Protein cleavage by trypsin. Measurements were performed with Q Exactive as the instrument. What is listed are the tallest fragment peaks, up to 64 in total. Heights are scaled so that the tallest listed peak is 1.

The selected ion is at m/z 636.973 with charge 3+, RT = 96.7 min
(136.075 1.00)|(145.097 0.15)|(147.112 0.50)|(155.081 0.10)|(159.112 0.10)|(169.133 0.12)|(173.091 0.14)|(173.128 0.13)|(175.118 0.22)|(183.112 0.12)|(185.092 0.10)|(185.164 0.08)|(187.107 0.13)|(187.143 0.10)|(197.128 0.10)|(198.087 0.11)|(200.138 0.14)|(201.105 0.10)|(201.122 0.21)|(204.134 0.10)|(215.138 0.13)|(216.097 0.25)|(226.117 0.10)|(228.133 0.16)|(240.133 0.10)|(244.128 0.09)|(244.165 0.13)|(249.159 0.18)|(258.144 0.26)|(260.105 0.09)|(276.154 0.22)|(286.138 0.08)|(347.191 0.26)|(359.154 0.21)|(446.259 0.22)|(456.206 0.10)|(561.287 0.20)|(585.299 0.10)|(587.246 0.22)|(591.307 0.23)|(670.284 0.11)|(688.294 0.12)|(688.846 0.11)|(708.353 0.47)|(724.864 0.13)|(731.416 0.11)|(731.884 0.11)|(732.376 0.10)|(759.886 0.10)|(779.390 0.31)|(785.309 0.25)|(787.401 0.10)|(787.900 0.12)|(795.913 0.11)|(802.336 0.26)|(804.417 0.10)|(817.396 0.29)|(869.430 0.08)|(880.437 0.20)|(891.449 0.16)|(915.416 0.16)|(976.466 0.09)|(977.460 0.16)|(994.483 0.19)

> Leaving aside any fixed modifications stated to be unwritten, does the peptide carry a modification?
Negative.

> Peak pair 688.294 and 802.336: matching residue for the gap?
The separation is 114.042, consistent with asparagine (N) at residue mass 114.043.

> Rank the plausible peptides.
  KDDPMTNLNTAFDVAEK (0.99)

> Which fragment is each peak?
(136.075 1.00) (?)|(145.097 0.15) (internal TA-CO)|(147.112 0.50) (y1+)|(155.081 0.10) (internal TA-H2O)|(159.112 0.10) (?)|(169.133 0.12) (?)|(173.091 0.14) (internal TA)|(173.128 0.13) (?)|(175.118 0.22) (?)|(183.112 0.12) (?)|(185.092 0.10) (?)|(185.164 0.08) (?)|(187.107 0.13) (?)|(187.143 0.10) (?)|(197.128 0.10) (?)|(198.087 0.11) (internal TN-H2O)|(200.138 0.14) (internal NL-CO)|(201.105 0.10) (?)|(201.122 0.21) (?)|(204.134 0.10) (?)|(215.138 0.13) (?)|(216.097 0.25) (internal TN)|(226.117 0.10) (b2-H2O+)|(228.133 0.16) (internal NL)|(240.133 0.10) (?)|(244.128 0.09) (b2+)|(244.165 0.13) (?)|(249.159 0.18) (?)|(258.144 0.26) (y2-H2O+)|(260.105 0.09) (?)|(276.154 0.22) (y2+)|(286.138 0.08) (internal DVA)|(347.191 0.26) (y3+)|(359.154 0.21) (b3+)|(446.259 0.22) (y4+)|(456.206 0.10) (b4+)|(561.287 0.20) (y5+)|(585.299 0.10) (?)|(587.246 0.22) (b5+)|(591.307 0.23) (?)|(670.284 0.11) (b6-H2O+)|(688.294 0.12) (b6+)|(688.846 0.11) (?)|(708.353 0.47) (y6+)|(724.864 0.13) (?)|(731.416 0.11) (?)|(731.884 0.11) (?)|(732.376 0.10) (?)|(759.886 0.10) (?)|(779.390 0.31) (y7+)|(785.309 0.25) (b7-NH3+)|(787.401 0.10) (?)|(787.900 0.12) (?)|(795.913 0.11) (?)|(802.336 0.26) (b7+)|(804.417 0.10) (?)|(817.396 0.29) (?)|(869.430 0.08) (?)|(880.437 0.20) (y8+)|(891.449 0.16) (?)|(915.416 0.16) (b8+)|(976.466 0.09) (y9-H2O+)|(977.460 0.16) (y9-NH3+)|(994.483 0.19) (y9+)

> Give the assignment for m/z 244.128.
mz=244.128; ion=b2+; description=the first 2 residues (KD), charge 1+